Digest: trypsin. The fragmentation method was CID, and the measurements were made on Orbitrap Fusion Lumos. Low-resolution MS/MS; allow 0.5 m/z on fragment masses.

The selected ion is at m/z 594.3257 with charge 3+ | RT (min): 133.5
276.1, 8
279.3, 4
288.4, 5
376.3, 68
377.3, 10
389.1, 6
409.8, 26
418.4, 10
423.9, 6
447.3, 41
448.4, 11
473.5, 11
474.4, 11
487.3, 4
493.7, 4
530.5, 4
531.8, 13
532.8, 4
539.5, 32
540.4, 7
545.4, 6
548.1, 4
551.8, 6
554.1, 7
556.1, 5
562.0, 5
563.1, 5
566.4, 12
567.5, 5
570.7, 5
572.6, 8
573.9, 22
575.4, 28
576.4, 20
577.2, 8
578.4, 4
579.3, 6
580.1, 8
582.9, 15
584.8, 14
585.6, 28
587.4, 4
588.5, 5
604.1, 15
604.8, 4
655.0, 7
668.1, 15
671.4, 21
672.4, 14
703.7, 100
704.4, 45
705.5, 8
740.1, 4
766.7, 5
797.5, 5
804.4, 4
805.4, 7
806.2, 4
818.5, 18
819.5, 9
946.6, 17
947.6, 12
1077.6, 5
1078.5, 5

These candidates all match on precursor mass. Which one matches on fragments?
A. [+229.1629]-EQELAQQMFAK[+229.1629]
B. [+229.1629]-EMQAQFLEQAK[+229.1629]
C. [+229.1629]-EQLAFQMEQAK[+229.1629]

[+229.1629]-EQLAFQMEQAK[+229.1629], choice C.

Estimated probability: 99%
Explained peaks:
  376.3 y(1)
  377.3 y(1)+i
  418.4 y(5)^2
  447.3 y(2)
  448.4 y(2)+i
  473.5 y(6)-H2O^2 or b(6)^2
  487.3 b(2)
  539.5 b(7)^2
  556.1 y(7)^2
  575.4 y(3)
  604.1 b(8)^2
  668.1 b(9)^2
  671.4 b(4)
  703.7 b(10)^2
  704.4 y(4)
  705.5 y(4)+i
  818.5 b(5)
  819.5 b(5)+i
  946.6 b(6)
  947.6 b(6)+i
  1077.6 b(7)
  1078.5 b(7)+i